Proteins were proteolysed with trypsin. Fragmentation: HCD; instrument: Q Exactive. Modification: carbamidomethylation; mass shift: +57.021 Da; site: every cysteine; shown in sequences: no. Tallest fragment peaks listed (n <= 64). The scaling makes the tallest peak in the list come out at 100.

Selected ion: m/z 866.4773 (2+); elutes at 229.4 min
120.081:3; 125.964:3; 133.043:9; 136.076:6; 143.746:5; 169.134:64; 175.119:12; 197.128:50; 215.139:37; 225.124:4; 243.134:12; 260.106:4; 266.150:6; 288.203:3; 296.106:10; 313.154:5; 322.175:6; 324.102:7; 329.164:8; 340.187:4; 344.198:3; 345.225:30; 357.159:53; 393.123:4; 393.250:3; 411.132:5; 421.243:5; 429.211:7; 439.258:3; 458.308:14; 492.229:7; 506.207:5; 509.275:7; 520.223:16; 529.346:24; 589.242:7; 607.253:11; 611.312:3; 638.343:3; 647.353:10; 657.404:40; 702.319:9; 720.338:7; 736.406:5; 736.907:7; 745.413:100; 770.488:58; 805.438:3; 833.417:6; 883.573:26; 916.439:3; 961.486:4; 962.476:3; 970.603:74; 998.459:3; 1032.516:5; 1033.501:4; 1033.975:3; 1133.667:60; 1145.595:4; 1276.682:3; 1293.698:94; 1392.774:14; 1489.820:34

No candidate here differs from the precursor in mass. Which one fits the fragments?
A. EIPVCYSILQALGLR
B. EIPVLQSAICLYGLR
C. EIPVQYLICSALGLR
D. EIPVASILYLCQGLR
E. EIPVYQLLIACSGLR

It's A: EIPVCYSILQALGLR. In terms of matched b and y ions, the counts are 18 for A, 11 for B, 13 for C, 11 for D and 11 for E.

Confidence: confident, 99%
Labelled peaks:
  175.119 y1
  288.203 y2
  345.225 y3
  458.308 y4
  529.346 y5
  657.404 y6
  770.488 y7
  883.573 y8
  970.603 y9
  1133.667 y10
  1293.698 y11
  647.353 y11(2+)
  1392.774 y12
  1489.820 y13
  745.413 y13(2+)
  243.134 b2
  340.187 b3
  439.258 b4
  1276.682 y11-NH3
  638.343 y11-H2O(2+)
  736.406 y13-H2O(2+)
  736.907 y13-NH3(2+)
  225.124 b2-H2O
  322.175 b3-H2O
  421.243 b4-H2O
  215.139 a2
  169.134 PV-CO internal
  197.128 PV internal
  260.106 VC internal
  296.106 CY-CO internal
  324.102 CY internal
  357.159 PVC internal
  393.123 CYS-H2O internal
  411.132 CYS internal
  520.223 PVCY internal
  607.253 PVCYS internal
  720.338 PVCYSI internal
  133.043 C(cam) immonium
  136.076 Y immonium